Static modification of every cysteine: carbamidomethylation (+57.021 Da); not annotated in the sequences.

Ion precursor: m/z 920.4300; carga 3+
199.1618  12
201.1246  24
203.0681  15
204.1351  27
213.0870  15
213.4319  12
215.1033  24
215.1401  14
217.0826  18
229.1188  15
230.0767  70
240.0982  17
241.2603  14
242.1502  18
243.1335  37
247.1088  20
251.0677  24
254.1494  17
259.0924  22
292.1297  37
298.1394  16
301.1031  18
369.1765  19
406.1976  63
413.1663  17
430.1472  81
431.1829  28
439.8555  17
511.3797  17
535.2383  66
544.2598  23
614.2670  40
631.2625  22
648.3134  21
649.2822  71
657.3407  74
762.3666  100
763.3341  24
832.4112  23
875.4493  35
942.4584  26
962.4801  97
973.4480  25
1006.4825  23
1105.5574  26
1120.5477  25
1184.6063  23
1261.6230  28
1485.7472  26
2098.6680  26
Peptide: VDTDIWN(+0.98)QYLEYQQSLLNESDGK, long shot; VDTDIWNQYLEYQ(+0.98)QSLLNESDGK, long shot; VDTDIWNQ(+0.98)YLEYQQSLLNESDGK, long shot; VDTDIWNQYLEYQQ(+0.98)SLLNESDGK, long shot
The site of the modification is ambiguous.
Protein: Damage-control phosphatase ARMT1 (ARMT1, Q9H993) | Residues: 83-105 | Species: Homo sapiens | Neutral mass: 2758.268 Da
Peak identities under the best match: 762.3666 y7; 962.4801 y9; 649.2822 y6; 535.2383 y5; 406.1976 y4; 875.4493 y8; 431.1829 b4; 204.1351 y2; 215.1033 b2; 544.2598 b5; 413.1663 b4-H2O; 298.1394 b3-H2O

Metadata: The analysed material came from Homo sapiens. Frag. method: HCD.